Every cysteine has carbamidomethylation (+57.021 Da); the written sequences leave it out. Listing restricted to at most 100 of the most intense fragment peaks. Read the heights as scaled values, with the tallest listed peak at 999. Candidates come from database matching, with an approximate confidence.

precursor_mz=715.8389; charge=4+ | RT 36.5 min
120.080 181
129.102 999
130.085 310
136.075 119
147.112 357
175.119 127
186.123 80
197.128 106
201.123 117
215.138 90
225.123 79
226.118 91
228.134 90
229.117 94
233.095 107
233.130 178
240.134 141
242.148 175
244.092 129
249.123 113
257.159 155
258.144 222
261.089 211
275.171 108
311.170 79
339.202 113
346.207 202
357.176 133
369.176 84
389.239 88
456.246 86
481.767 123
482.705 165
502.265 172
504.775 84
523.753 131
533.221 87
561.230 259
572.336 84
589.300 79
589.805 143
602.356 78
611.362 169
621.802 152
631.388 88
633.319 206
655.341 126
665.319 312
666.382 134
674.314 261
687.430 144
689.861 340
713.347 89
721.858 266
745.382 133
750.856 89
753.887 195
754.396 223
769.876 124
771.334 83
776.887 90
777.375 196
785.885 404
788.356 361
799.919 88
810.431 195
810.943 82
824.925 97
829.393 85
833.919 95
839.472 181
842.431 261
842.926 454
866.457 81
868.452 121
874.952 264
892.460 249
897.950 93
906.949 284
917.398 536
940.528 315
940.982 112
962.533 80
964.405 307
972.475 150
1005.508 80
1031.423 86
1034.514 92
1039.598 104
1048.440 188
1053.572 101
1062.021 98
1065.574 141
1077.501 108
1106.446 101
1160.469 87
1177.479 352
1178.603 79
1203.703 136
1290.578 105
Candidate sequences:
- KMEGDLNEMEIQLSHANRM[Oxidation]AAEAQK	firm, 99%
Mods: oxidation on M19; Chemical formula: C116H194N36O42S3; Calculated mass: 2859.3313 Da; Intensity explained: 55%; Bonds covered: 13 of 24; Order taken from the database: K1-D5, H15-E22
Fragment assignments:
y_1-18: 129.102
y_1-17: 130.085
y_1: 147.112
y_2-18: 257.159
y_2-17: 258.144
y_2: 275.171
y_3: 346.207
internal LNE: 357.176
b_5: 561.230
y_11-64^2: 589.805
y_11^2: 621.802
y_12-64^2: 633.319
y_12^2: 665.319
b_6: 674.314
y_13-64^2: 689.861
y_13-17^2: 713.347
y_13^2: 721.858
y_14-64^2: 753.887
y_14-64^2+i: 754.396
b_7-17: 771.334
y_14-18^2: 776.887
y_14-17^2: 777.375
y_14^2: 785.885
b_7: 788.356
y_15-64^2: 810.431
y_15-17^2: 833.919
y_15^2: 842.431
y_15^2+i: 842.926
y_16-64^2: 874.952
y_16-18^2: 897.950
y_16^2: 906.949
b_8: 917.398
y_17^2: 972.475
b_9-17: 1031.423
b_9: 1048.440
b_10: 1177.479
y_11-64: 1178.603
b_11: 1290.578

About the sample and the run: The sample derives from Homo sapiens. Digested with trypsin. These are HCD spectra.